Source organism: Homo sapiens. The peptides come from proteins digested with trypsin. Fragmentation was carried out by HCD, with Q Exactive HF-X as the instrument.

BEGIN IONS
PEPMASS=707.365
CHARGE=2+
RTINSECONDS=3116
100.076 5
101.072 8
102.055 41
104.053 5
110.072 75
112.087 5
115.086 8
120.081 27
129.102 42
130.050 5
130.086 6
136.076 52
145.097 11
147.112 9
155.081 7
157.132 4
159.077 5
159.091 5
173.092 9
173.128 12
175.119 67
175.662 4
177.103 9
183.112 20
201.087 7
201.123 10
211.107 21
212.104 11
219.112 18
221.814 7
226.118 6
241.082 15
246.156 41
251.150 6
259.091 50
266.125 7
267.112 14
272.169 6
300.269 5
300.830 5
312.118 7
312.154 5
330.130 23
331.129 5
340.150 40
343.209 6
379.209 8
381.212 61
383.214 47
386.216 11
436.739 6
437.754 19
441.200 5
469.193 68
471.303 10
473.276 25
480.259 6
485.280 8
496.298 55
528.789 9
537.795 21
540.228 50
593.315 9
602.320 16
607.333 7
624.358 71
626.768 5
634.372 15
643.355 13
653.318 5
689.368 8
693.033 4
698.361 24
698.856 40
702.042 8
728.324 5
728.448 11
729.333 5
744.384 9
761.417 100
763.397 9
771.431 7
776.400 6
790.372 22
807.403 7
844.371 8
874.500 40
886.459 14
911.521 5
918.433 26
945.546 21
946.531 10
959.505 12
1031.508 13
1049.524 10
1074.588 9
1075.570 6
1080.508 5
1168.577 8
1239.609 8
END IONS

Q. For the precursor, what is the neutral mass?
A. 1412.715 Da, from (m/z − 1.00728) × 2.

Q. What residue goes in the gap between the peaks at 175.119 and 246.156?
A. The gap equals 71.037 and corresponds to alanine (A), which has a residue mass of 71.037.

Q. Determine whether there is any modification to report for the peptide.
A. Yes - cyclisation to pyroglutamate on the N-terminus.

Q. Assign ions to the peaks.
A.
imm Q 101.072
imm E 102.055
imm H 110.072
imm R-NH3 112.087
internal-EA-CO 173.092
y1 175.119
a2 183.112
internal-EA 201.087
b2 211.107
internal-EE-H2O 241.082
y2 246.156
internal-LH 251.150
internal-EE 259.091
internal-HQ 266.125
internal-EEA-H2O 312.118
a3 312.154
internal-EEA 330.130
b3 340.150
internal-LHQ 379.209
y6^2 381.212
y3 383.214
y7^2 437.754
a4 441.200
b4 469.193
y8^2 473.276
y4 496.298
y9-H2O^2 528.789
y9^2 537.795
b5 540.228
y10-H2O^2 593.315
y10^2 602.320
y5-NH3 607.333
y5 624.358
b6 653.318
p-H2O^2 698.361
p-NH3^2 698.856
y6-NH3 744.384
y6 761.417
b7 790.372
y7 874.500
b8 918.433
y8 945.546
b9 1031.508
y9 1074.588
b10 1168.577
b11 1239.609

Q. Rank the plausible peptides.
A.
1. [Gln->pyro-Glu]-QVEEALHQLHAR (confidence 99%)

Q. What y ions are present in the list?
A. y1, y2, y3, y4, y5, y6, y7, y8, y9 and y10.